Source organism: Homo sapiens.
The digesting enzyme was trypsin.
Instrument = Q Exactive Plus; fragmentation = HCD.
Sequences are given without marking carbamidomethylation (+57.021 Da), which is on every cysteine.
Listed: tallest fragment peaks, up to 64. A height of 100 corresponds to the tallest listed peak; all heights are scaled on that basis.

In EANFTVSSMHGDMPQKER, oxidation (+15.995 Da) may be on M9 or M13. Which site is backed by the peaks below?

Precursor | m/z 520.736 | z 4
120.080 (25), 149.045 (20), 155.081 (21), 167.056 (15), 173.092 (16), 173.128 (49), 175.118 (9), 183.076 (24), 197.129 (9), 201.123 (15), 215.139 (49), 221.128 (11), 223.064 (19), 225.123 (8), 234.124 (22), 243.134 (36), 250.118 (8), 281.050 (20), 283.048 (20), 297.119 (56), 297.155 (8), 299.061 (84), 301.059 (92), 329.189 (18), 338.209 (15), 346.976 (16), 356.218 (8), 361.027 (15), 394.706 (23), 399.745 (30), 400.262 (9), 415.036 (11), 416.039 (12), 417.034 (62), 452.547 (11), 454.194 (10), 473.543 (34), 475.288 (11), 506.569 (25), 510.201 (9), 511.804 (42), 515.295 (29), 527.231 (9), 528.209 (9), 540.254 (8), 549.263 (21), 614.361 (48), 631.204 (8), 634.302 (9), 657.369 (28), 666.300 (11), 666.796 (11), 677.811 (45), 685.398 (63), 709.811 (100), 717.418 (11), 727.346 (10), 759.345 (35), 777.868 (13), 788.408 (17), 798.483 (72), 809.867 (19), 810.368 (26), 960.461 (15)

The site turns out to be M9: EANFTVSSM(ox)HGDMPQKER. The ions y(6)++ at 394.706, y(9)++ at 549.263 and y(6) at 788.408 fit M9 and not M13.

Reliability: 99%
Peak assignments: 120.080: Imm-F, 173.092: a(2), 175.118: y(1), 183.076: b(2)-H2O, 297.119: b(3)-H2O, 329.189: y(5)++, 394.706: y(6)++, 473.543: y(12)+++, 506.569: y(13)+++, 540.254: y(14)+++, 549.263: y(9)++, 657.369: y(5), 666.300: y(11)++, 666.796: y(11)++ isotope, 677.811: y(12)-CH4SO++, 709.811: y(12)++, 727.346: y(13)-CH4SO++, 759.345: y(13)++, 777.868: y(14)-CH4SO++, 788.408: y(6), 809.867: y(14)++, 810.368: y(14)++ isotope, 960.461: y(8)